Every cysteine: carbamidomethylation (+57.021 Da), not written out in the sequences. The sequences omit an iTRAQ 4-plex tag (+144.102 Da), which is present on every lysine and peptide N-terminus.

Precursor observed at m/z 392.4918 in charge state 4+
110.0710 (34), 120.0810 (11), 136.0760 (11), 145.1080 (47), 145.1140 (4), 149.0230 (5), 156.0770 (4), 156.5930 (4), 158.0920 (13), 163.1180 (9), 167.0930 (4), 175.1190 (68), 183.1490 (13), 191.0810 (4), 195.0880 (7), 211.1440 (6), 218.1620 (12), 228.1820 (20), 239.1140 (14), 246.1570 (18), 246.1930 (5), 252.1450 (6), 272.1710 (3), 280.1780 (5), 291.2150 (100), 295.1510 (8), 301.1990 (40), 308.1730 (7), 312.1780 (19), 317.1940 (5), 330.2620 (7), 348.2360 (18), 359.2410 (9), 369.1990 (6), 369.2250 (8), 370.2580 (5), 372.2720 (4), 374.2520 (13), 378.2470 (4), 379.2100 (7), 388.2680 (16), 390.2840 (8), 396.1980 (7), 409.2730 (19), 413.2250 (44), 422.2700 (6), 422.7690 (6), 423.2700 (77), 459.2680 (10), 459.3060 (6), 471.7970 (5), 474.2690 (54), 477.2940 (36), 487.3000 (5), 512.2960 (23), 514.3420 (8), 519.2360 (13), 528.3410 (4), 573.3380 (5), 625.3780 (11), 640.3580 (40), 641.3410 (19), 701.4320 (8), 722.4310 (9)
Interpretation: TLN(deam)VKPLVTHR [90%]
Calculated mass: 1565.9497 Da
Mass error: -7.4 ppm
Backbone bonds with an ion: 10 of 10
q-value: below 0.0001
Source protein: Sorbitol dehydrogenase (Sord, Q64442)
Protein positions: 315-325
Neutral mass: 1565.938 Da
Order not shown by the fragments: none
Ion assignments: 110.0710 (imm. H), 145.1080 (tag ion), 156.5930 (y2++), 158.0920 (y1-NH3+), 175.1190 (y1+), 183.1490 (int PL-CO), 211.1440 (int PL), 218.1620 (a1+), 239.1140 (int TH), 246.1570 (b1+), 295.1510 (y2-NH3+), 312.1780 (y2+), 359.2410 (b2+), 370.2580 (int KP), 372.2720 (int VK), 396.1980 (y3-NH3+), 413.2250 (y3+), 423.2700 (b5++), 471.7970 (b6++), 474.2690 (b3+), 487.3000 (int N(deam)VK), 512.2960 (y4+), 528.3410 (b7++), 573.3380 (b4+), 625.3780 (y5+), 722.4310 (y6+)

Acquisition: This one is from Mus musculus. Experimental condition: material: sperm; itraq mix: Cmtm4 knockout and wild type. The enzyme used for digestion was trypsin. Spectra were acquired on Q Exactive.